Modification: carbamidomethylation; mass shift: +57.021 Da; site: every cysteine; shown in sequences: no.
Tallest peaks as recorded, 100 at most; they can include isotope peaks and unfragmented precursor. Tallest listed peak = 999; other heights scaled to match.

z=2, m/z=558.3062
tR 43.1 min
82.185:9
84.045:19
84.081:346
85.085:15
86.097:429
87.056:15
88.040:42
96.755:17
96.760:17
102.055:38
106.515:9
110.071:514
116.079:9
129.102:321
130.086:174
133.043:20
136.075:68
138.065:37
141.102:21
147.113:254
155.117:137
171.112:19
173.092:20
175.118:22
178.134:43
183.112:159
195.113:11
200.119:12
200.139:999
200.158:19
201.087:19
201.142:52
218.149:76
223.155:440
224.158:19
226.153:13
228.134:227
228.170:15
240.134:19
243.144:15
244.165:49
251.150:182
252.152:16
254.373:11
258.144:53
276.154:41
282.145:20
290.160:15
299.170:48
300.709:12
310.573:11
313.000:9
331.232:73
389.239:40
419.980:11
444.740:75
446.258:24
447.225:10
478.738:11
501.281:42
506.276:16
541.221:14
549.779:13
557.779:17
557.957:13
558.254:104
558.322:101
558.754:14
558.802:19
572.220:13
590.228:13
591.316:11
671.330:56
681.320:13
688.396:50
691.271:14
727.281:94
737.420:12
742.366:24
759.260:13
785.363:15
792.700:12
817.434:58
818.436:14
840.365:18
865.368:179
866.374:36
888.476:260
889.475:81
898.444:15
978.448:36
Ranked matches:
1. NIAENKDIAK 0.99
Modifications: none; Formula: C47H82N14O17; Mass error: -0.3 ppm; Explained intensity: 56%; From protein: AAA+ ATPase domain-containing protein (TRIADDRAFT_59929, B3S6U2); Neutral mass: 1114.598 Da; Stretches of unproven order: N5-K6
Peak assignments: 200.139 is a2; 86.097 is immonium L/I; 84.081 is immonium K-17; 129.102 is y1-18; 888.476 is y8; 147.113 is y1; 228.134 is b2; 130.086 is y1-17; 889.475 is y8 isotope; 218.149 is y2; 444.740 is y8^2+; 331.232 is y3; 817.434 is y7; 201.142 is a2 isotope; 688.396 is y6; 299.170 is b3; 88.040 is immonium D; 501.281 is y9^2+; 102.055 is immonium E; 446.258 is y4; 282.145 is b3-17; 173.092 is internal-AE-28; 201.087 is internal-AE; 84.045 is immonium E-18; 85.085 is immonium K-17 isotope; 87.056 is a1; 243.144 is internal-NK; 818.436 is y7 isotope
Likely co-fragmented peptide: HIGGCSDIEK, 2+, precursor 558.26. Ions: 251.150 is b2; 276.154 is y2; 389.239 is y3; 727.281 is b7; 840.365 is b8; 865.368 is y8; 978.448 is y9

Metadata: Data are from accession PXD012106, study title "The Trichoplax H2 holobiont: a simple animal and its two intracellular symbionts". Sampled organism(s): Trichoplax sp. H2. Enzyme used for proteolysis: trypsin. Fragmentation: HCD; instrument: Q Exactive.